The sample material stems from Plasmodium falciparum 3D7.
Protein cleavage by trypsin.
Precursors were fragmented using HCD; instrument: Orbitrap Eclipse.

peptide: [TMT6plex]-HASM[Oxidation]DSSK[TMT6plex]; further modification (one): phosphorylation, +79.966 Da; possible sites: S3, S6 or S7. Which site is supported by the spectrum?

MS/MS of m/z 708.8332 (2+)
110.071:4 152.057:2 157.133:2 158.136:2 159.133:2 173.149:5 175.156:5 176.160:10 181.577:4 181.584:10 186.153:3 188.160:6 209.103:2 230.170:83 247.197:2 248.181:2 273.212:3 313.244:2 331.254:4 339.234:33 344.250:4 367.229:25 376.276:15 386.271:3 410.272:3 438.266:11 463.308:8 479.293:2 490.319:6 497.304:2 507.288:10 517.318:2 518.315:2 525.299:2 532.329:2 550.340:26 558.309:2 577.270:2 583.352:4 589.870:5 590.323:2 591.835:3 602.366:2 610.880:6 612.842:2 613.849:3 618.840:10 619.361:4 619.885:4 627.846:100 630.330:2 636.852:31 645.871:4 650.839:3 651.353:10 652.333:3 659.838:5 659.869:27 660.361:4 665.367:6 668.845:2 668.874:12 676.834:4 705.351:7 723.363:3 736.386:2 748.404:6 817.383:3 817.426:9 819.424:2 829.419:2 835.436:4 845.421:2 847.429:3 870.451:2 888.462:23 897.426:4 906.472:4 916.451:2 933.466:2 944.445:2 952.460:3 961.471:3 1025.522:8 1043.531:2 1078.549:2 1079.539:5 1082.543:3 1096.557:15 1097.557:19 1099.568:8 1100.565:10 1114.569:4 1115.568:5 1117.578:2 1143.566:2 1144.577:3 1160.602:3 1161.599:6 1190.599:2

The residue carrying it is S3: [TMT6plex]-HAS[Phospho]M[Oxidation]DSSK[TMT6plex]. The fragment evidence, y3 at 550.340 and y4 at 665.367, agrees with S3 but not with S6. Agreement with y2 at 463.308, y3 at 550.340 and y4 at 665.367 is found for S3 but not for S7.

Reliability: almost certain, 99%
What each peak is: {"110.071": "H immonium", "230.170": "whole tag", "339.234": "a1", "367.229": "b1", "376.276": "y1", "410.272": "a2", "438.266": "b2", "463.308": "y2", "507.288": "b3-H3PO4", "532.329": "y3-H2O", "550.340": "y3", "577.270": "a3", "665.367": "y4", "676.834": "precursor-CH4SO^2", "748.404": "y5-CH4SO", "952.460": "y7-H3PO4"}